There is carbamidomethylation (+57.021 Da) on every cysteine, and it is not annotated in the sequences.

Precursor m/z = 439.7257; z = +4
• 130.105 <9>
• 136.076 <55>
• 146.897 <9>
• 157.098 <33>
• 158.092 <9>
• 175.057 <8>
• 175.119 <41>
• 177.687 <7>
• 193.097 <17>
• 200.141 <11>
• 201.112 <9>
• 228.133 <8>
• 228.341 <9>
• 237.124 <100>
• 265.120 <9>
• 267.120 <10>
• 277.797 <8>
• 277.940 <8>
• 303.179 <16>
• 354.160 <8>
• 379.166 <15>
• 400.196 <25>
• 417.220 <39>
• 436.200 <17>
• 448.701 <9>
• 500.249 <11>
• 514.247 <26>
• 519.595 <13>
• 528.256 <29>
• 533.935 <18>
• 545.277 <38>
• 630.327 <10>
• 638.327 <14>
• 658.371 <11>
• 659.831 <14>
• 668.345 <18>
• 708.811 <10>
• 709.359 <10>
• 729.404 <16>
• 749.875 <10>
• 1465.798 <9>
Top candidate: GVTYNIIVEALQNQR with a calcium ion in place of two protons (+37.947 Da); the site is not settled
Confidence: probable, 90%
Could also be: -
Taxon: Mus musculus; Precursor neutral mass: 1754.874 Da
Explained peaks: 136.076 [imm. Y], 157.098 [b2], 158.092 [y1-NH3], 175.119 [y1], 200.141 [int(NI-CO)], 228.133 [int(NI)], 237.124 [int(TY-CO)], 265.120 [int(TY)], 303.179 [y2], 379.166 [int(TYN)], 400.196 [y3-NH3], 417.220 [y3], 448.701 [y7 2+], 528.256 [y4-NH3], 545.277 [y4], 630.327 [b6-H2O], 658.371 [y5], 659.831 [y11-NH3 2+], 668.345 [y11 2+], 729.404 [y6], 749.875 [y12 2+]

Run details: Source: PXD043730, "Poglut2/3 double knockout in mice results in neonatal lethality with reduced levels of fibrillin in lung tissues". This one is from Mus musculus. Proteolysis: trypsin. Fragmentation by HCD; spectra measured on Q Exactive.